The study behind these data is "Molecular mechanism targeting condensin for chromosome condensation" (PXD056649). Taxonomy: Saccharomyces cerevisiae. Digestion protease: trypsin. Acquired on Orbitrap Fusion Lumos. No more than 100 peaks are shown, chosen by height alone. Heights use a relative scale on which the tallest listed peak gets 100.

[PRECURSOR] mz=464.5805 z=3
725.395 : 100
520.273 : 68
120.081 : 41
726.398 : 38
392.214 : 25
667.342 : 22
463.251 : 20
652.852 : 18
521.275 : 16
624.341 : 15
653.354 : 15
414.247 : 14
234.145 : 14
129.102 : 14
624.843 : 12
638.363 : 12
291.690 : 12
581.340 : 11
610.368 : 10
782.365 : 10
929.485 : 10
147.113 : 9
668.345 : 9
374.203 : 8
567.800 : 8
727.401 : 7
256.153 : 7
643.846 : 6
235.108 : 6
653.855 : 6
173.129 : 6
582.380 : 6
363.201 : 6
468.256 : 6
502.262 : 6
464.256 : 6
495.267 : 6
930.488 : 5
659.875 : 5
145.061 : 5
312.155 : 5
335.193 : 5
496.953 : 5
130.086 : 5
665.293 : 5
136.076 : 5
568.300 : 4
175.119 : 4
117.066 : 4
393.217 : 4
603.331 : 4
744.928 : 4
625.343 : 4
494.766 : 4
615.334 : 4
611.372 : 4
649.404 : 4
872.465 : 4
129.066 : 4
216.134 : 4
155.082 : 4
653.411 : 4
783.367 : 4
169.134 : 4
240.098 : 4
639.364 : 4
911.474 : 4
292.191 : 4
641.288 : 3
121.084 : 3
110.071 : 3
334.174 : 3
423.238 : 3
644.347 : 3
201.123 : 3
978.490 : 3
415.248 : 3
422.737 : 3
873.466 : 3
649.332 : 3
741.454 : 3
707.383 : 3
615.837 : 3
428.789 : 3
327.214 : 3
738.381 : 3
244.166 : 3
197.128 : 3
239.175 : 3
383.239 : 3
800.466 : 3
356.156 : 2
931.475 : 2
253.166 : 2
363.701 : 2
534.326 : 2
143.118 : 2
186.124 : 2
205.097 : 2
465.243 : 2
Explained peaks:
| m/z | ion |
|---|---|
| 117.066 | a2 |
| 120.081 | F immonium |
| 121.084 | F immonium isotope |
| 129.066 | int. GA |
| 129.102 | y1-H2O |
| 130.086 | y1-NH3 |
| 145.061 | b2 |
| 147.113 | y1 |
| 169.134 | int. PV-CO |
| 197.128 | int. PV |
| 205.097 | int. FG |
| 216.134 | y2-H2O |
| 234.145 | y2 |
| 256.153 | b5^2+ |
| 312.155 | int. PVD |
| 327.214 | int. GLR |
| 334.174 | y7^2+ |
| 335.193 | y3 |
| 363.201 | b7^2+ |
| 363.701 | b7^2+ isotope |
| 374.203 | y4-H2O |
| 392.214 | y4 |
| 393.217 | y4 isotope |
| 414.247 | b4 |
| 415.248 | b4 isotope |
| 468.256 | int. RPVD |
| 502.262 | y6-H2O |
| 520.273 | y6 |
| 521.275 | y6 isotope |
| 567.800 | y11^2+ |
| 568.300 | y11^2+ isotope |
| 610.368 | b6 |
| 611.372 | b6 isotope |
| 615.334 | y12-H2O^2+ |
| 615.837 | y12-H2O^2+ isotope |
| 624.341 | y12^2+ |
| 624.843 | y12^2+ isotope |
| 625.343 | y12^2+ 2nd isotope |
| 643.846 | y13-H2O^2+ |
| 644.347 | y13-H2O^2+ isotope |
| 649.332 | y7-H2O |
| 652.852 | y13^2+ |
| 653.354 | y13^2+ isotope |
| 653.855 | y13^2+ 2nd isotope |
| 667.342 | y7 |
| 668.345 | y7 isotope |
| 707.383 | b7-H2O |
| 725.395 | b7 |
| 726.398 | b7 isotope |
| 727.401 | b7 2nd isotope |
| 782.365 | y8 |
| 783.367 | y8 isotope |
| 872.465 | b8 |
| 873.466 | b8 isotope |
| 911.474 | b9-H2O |
| 929.485 | b9 |
| 930.488 | b9 isotope |
| 978.490 | y10 |
Likeliest peptide: SGLRPVDFGAGTSK (near certain, 99%)
Modified residues: none; Elemental formula: C60H98N18O20; Explained intensity: 77%; Bond coverage: 13 of 13; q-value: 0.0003; Source protein: Regulatory protein SWI6 (SWI6, P09959); Protein's organism: Saccharomyces cerevisiae; Measured neutral mass: 1390.720 Da; Order not shown by the fragments: none